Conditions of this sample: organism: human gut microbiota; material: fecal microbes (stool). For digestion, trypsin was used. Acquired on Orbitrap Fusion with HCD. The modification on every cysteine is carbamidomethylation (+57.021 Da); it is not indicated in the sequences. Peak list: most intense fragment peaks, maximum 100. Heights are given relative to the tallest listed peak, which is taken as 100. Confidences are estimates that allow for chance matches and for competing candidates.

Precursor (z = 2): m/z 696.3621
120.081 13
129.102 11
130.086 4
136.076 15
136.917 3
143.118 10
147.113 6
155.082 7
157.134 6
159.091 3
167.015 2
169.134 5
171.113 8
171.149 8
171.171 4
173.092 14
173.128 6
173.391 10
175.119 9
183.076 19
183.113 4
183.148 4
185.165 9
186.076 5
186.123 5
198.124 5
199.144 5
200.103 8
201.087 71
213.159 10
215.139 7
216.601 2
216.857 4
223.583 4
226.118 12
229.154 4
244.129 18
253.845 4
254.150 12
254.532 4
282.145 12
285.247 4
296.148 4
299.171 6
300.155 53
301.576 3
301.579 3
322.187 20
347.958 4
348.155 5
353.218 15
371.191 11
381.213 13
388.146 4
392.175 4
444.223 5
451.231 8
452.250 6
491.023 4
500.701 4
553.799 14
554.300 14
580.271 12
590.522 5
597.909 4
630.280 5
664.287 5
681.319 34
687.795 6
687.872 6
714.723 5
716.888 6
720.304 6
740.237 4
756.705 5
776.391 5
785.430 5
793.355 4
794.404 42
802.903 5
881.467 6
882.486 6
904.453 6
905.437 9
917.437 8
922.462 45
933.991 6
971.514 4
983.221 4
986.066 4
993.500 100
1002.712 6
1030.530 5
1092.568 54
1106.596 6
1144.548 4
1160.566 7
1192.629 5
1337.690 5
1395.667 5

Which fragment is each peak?
175.119 [y1], 322.187 [y2], 451.231 [y3], 580.271 [y4], 681.319 [y5], 794.404 [y6], 922.462 [y7], 993.500 [y8], 1092.568 [y9], 201.087 [b2], 300.155 [b3], 664.287 [y5-NH3], 776.391 [y6-H2O], 904.453 [y7-H2O], 905.437 [y7-NH3], 183.076 [b2-H2O], 282.145 [b3-H2O], 381.213 [b4-H2O], 452.250 [b5-H2O], 173.092 [a2], 143.118 [internal AV-CO], 171.113 [internal AV], 171.149 [internal VV-CO], 199.144 [internal VV], 200.103 [internal AQ], 215.139 [internal LT], 299.171 [internal VAQ], 120.081 [Imm-F]

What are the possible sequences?
EAVVAQLTEEFR (near certain, 99%)

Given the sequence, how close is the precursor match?
Calculation gives m/z 696.3619, hence an error of +0.3 ppm.